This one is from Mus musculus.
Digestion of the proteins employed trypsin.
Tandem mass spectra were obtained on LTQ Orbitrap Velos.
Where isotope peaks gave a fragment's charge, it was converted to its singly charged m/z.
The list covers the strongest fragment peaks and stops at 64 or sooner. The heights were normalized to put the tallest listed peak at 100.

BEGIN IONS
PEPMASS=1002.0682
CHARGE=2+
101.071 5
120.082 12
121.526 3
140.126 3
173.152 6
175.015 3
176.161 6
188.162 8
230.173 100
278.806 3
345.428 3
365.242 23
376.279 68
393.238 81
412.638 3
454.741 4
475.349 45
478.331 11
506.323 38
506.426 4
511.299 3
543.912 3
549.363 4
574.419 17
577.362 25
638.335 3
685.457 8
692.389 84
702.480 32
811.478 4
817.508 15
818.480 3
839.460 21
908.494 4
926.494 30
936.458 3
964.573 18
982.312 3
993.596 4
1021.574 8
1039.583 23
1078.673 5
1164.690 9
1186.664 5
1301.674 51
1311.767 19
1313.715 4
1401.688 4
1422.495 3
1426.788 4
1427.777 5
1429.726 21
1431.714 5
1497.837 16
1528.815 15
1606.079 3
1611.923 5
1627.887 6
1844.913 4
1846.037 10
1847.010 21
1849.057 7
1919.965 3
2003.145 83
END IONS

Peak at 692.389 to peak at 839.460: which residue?
Here the gap is 147.071, a match for phenylalanine (F) with its residue mass of 147.068.

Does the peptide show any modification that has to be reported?
Yes, report a TMT 6/10/11-plex tag on the N-terminus and a TMT 6/10/11-plex tag on K13.

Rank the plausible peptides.
[+229.1629]-YIADFSLFDQVVK[+229.1629] (prob. 99%)

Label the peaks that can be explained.
101.071,imm Q
120.082,imm F
230.173,cleaved tag
365.242,a1
376.279,y1
393.238,b1
475.349,y2
478.331,a2
506.323,b2
549.363,a3
574.419,y3
577.362,b3
685.457,y4-NH3
692.389,b4
702.480,y4
817.508,y5
839.460,b5
908.494,b6-H2O
926.494,b6
964.573,y6
1021.574,b7-H2O
1039.583,b7
1164.690,y8
1301.674,b9
1311.767,y9
1426.788,y10
1429.726,b10
1497.837,y11
1528.815,b11
1627.887,b12
2003.145,precursor

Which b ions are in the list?
b1, b2, b3, b4, b5, b6, b7, b9, b10, b11 and b12.

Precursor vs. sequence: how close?
The computed m/z is 1002.0663; the error is therefore +1.9 ppm.